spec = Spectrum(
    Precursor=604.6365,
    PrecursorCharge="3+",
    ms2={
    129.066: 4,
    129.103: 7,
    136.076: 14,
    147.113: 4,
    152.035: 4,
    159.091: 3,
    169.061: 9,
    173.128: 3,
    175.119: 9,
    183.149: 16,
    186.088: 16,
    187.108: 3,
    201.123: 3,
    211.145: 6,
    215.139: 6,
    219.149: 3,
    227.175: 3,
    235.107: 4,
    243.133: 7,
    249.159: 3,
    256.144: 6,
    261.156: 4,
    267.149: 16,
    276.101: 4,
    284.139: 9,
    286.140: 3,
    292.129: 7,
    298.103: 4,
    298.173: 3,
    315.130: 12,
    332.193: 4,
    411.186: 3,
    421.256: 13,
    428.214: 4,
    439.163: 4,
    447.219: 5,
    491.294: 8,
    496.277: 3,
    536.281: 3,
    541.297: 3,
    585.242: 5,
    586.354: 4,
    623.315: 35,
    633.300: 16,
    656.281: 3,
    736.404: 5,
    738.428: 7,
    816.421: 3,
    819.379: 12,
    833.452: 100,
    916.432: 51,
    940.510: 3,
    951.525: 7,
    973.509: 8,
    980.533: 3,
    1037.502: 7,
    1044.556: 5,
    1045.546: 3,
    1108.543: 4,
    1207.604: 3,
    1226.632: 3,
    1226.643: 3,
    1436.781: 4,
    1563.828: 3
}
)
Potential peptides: {"GQELLYAGM(+15.99)PISDVFR": "very high, 99%"}
Monoisotopic mass: 1810.8924 Da; Explained intensity: 60%; Cleavages seen: 12 of 15; Protein: ATP citrate synthase (acl1, A0A8S8ZNB4); Residues: 409-424; Protein's organism: Sordaria macrospora; Precursor neutral mass: 1810.888 Da; Residues the ladder does not order: G1-Q2, G8-M9, V14-F15
Peak annotations: internal AG (129.07), imm. Y (136.08), b2-17 (169.06), internal IS-28 (173.13), y1 (175.12), internal PI-28 (183.15), b2 (186.09), internal IS (201.12), internal PI (211.15), internal EL-28 (215.14), internal LL (227.18), internal YA (235.11), internal EL (243.13), internal AGM(+15.99) (276.10), internal YAG (292.13), b3-17 (298.10), internal PIS (298.17), b3 (315.13), b4-17 (411.19), y3 (421.26), b4 (428.21), internal YAGM(+15.99) (439.16), y4 (536.28), b5 (541.30), y5 (623.32), y6 (736.40), y7-17 (816.42), y7 (833.45), y9-64 (973.51), y9 (1037.50), y10 (1108.54), y11-64 (1207.60)

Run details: Species of origin: Sordaria macrospora. Mycelium grown 3 d in liquid BMM; anti-TagRFP-T immunoprecipitation on Protein G Dynabeads; SDS-PAGE, lanes cut into 4 pieces, tryptic in-gel digestion, C18 StageTips; nanoLC C18 94 min gradient, Q Exactive HF, top10 HCD DDA; MaxQuant LFQ. Sample conditions: material: mycelium; medium: biomalt maize medium (BMM), liquid; time: 3 days growth; extract: anti-TagRFP-T pulldown, in-gel tryptic digest. Cleaved with trypsin. Analysis was carried out on Q Exactive HF. Fragment m/z values are singly charged equivalents where a charge could be assigned, and as recorded otherwise.